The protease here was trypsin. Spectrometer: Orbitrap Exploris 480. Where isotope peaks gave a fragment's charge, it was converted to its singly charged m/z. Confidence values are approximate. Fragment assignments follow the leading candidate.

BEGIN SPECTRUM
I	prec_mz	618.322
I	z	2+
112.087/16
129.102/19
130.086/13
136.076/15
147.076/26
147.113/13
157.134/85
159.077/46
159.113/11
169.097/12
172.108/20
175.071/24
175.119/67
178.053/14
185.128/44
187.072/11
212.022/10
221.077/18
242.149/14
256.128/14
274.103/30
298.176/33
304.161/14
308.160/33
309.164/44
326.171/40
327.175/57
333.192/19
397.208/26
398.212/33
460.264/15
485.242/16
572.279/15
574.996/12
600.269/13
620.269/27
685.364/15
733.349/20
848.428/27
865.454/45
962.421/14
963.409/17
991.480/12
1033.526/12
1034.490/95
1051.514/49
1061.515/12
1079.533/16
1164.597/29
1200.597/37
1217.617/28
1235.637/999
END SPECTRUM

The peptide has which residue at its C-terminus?
That is arginine (R).

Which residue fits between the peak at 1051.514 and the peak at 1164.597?
The separation is 113.083, consistent with leucine or isoleucine (L/I) at residue mass 113.084.

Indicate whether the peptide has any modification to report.
Nope.

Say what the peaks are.
175.119 [y1], 304.161 [y2], 460.264 [y3], 865.454 [y6], 1051.514 [y8], 1164.597 [y9], 185.128 [b2], 242.149 [b3], 1061.515 [b9], 572.279 [y4-17], 685.364 [y5-17], 848.428 [y6-17], 1034.490 [y8-17], 157.134 [a2], 1033.526 [a9], 1235.637 [p], 112.087 [Imm-R-17], 136.076 [Imm-Y]

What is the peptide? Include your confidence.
{"ALGEYLERER": "secure, 99%"}